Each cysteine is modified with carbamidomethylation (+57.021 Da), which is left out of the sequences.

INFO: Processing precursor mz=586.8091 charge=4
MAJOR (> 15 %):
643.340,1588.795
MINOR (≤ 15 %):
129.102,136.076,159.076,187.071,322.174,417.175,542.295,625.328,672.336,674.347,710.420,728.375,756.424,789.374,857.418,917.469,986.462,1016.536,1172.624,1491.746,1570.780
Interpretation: KAEVNTIPGFDGVVKDAEEAVR (0.90)
Modifications: none
Matched intensity: 92%
Source protein: Propionyl-CoA carboxylase alpha chain, mitochondrial (PCCA, P05165)
Position in protein: 186-207
Organism: Homo sapiens
Observed mass: 2343.207 Da
Explained peaks:
y(15)	1588.80
b(6)	643.34
b(6)-H2O	625.33
y(14)	1491.75
b(7)	756.42
y(9)	1016.54
b(5)	542.30
y(8)	917.47
PGFD internal	417.18
y(6)	674.35
y(7)	789.37
y(15)-H2O	1570.78
DA-CO internal	159.08
y(11)	1172.62
DA internal	187.07
b(6)^2	322.17

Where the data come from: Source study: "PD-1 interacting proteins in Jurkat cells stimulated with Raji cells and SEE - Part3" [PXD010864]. In terms of species, the sample is from Homo sapiens. Affinity purification-mass spectrometry of Twin-Strep-tagged PD-1 expressed in Jurkat T cells to define the PD-1 interactome after contact with Raji B cells, with or without PD-L1 and the superantigen SEE. Cells were lysed before or 2 and 5 min after contact, with untagged PD-1 Jurkat cells as specificity controls, in three biological replicates. The runs here are peak lists from data-dependent runs used for spectral library building. Sample details: strain: Jurkat T cells with Raji B cells; material: cell lysate; extract: Strep-Tactin affinity purification of PD-1 complexes. Digestion enzyme: trypsin. Measured on Orbitrap Fusion Lumos. Note that fragments of known charge are reported as if singly charged.